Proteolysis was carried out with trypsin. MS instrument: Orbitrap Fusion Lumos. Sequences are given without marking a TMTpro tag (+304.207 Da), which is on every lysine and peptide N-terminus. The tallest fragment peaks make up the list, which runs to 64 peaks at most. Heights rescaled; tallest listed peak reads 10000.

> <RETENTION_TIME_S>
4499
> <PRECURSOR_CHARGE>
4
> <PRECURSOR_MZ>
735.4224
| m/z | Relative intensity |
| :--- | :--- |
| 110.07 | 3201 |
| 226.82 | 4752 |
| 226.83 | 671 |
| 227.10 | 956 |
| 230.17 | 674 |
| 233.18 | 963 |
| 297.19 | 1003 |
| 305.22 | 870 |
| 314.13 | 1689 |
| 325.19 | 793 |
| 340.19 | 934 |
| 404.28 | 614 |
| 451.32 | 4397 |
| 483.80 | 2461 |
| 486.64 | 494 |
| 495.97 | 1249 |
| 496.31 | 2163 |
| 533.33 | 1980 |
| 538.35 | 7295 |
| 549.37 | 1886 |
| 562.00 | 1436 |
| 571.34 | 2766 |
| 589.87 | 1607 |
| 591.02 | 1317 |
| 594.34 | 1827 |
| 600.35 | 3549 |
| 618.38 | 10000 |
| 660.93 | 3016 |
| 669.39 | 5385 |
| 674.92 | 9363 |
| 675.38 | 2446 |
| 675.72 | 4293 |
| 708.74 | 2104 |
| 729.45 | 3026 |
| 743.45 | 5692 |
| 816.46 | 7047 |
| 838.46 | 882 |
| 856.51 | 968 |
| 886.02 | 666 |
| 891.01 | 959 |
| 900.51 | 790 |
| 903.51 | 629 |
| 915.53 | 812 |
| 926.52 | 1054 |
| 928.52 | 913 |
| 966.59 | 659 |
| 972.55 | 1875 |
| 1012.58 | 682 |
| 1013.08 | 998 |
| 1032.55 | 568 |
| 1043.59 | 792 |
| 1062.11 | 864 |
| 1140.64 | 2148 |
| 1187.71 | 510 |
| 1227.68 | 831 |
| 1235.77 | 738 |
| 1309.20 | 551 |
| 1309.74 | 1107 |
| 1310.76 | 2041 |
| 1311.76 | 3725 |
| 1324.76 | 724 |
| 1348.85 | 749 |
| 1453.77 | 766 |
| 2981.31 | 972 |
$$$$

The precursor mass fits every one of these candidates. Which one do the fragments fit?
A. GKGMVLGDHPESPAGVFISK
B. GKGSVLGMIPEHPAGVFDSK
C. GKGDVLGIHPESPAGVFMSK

Option C.

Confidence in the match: 99%
Ion assignments:
| m/z | ion |
|---|---|
| 451.32 | y1 |
| 538.35 | y2 |
| 669.39 | y3 |
| 816.46 | y4 |
| 915.53 | y5 |
| 972.55 | y6 |
| 1043.59 | y7 |
| 1140.64 | y8 |
| 1227.68 | y9 |
| 1453.77 | y11 |
| 966.59 | b4 |
| 483.80 | b4++ |
| 533.33 | b5++ |
| 589.87 | b6++ |
| 1235.77 | b7 |
| 618.38 | b7++ |
| 1348.85 | b8 |
| 674.92 | b8++ |
| 743.45 | b9++ |
| 495.97 | b9+++ |
| 856.51 | b11++ |
| 571.34 | b11+++ |
| 600.35 | b12+++ |
| 1012.58 | b15++ |
| 675.38 | b15+++ |
| 1062.11 | b16++ |
| 891.01 | b12-H2O++ |
| 227.10 | int(PE) |
| 314.13 | int(PES) |
| 325.19 | int(PAGV) |
| 110.07 | immonium H |
| 305.22 | cleaved tag |
| 496.31 | b9+++ isotope |
| 675.72 | b15+++ isotope |
| 1013.08 | b15++ isotope |